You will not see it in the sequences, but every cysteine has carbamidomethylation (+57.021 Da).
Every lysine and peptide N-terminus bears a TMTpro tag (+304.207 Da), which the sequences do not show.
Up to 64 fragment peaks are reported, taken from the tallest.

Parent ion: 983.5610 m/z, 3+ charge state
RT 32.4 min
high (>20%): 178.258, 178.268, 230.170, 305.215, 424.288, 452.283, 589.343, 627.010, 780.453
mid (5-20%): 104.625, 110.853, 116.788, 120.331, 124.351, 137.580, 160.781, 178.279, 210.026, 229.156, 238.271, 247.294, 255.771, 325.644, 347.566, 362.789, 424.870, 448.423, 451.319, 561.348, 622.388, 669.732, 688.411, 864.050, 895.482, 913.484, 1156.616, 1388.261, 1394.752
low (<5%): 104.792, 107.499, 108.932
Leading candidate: FHVEEEGKGKDASGNK
Est. probability: 90%
Other candidates: none close
Precursor error: +3.5 ppm
Explained intensity: 34%
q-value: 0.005
Fragment ions:
305.215,tag ion
424.288,a1
451.319,y1
452.283,b1
561.348,a2
589.343,b2
622.388,y3
688.411,b3
780.453,y5
895.482,y6

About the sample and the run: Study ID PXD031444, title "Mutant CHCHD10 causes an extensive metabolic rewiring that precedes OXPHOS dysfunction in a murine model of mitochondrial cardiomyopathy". The biological material was derived from Mus musculus. Experimental condition: material: heart. Digest: trypsin. The instrument was Orbitrap Fusion Lumos, and the fragmentation method was HCD.